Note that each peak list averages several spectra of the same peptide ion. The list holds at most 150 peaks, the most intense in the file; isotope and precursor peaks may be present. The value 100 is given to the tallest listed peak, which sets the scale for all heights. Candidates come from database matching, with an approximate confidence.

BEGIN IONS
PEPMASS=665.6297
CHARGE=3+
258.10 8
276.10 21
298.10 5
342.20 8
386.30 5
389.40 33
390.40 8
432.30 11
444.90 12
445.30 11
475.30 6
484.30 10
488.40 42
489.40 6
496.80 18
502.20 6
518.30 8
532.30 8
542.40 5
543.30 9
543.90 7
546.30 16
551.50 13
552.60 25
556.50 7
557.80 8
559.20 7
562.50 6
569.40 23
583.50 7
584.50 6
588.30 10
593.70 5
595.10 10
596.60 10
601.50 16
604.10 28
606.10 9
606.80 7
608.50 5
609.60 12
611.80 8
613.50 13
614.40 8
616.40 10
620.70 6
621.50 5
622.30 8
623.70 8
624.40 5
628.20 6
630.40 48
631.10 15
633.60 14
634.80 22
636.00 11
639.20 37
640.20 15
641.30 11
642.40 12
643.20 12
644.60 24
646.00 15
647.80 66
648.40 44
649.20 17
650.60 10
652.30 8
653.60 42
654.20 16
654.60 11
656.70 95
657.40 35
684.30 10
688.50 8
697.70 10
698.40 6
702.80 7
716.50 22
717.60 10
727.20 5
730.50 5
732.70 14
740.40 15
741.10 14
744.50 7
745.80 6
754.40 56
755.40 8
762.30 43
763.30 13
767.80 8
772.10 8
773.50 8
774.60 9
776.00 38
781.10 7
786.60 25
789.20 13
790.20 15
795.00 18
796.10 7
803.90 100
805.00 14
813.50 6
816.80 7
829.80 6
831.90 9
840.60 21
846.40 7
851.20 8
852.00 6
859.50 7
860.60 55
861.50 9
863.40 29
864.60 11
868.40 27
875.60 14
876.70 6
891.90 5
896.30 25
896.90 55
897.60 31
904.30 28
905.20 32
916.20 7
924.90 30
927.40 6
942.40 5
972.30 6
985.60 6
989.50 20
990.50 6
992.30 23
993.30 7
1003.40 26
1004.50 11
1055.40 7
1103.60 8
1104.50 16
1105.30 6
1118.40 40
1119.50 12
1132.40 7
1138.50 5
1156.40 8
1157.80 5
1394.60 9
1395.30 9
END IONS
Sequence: DAEESQEDVEM[+15.9949]DIVIEK
Conf.: very high, 99%
PTMs: oxidation on M11
Explained intensity: 33%
Source protein: Nucleolar protein 58 (nop58, Q9P7S7)
Location: 437-453
Order not fixed by the main ion series: D1-A2, Q6-E7
Peak identities: 276.10 [y2], 389.40 [y3], 488.40 [y4], 601.50 [y5], 716.50 [y6], 863.40 [y7], 496.80 [y8^2], 546.30 [y9^2], 604.10 [y10^2], 732.70 [y12^2], 776.00 [y13^2], 840.60 [y14^2], 905.20 [y15^2], 445.30 [b4], 532.30 [b5], 789.20 [b7], 904.30 [b8], 1003.40 [b9], 502.20 [b9^2], 1132.40 [b10], 1394.60 [b12], 697.70 [b12^2], 754.40 [b13^2], 803.90 [b14^2], 860.60 [b15^2], 924.90 [b16^2], 846.40 [y7-NH3], 298.10 [b3-H2O], 643.20 [b6-NH3], 795.00 [b14-H2O^2], 390.40 [y3+i], 489.40 [y4+i], 717.60 [y6+i], 864.60 [y7+i], 1004.50 [b9+i]

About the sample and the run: The sample was prepared from Schizosaccharomyces pombe. The peptide ions were fragmented by CID. MS2 resolution: low (0.5 m/z tolerance).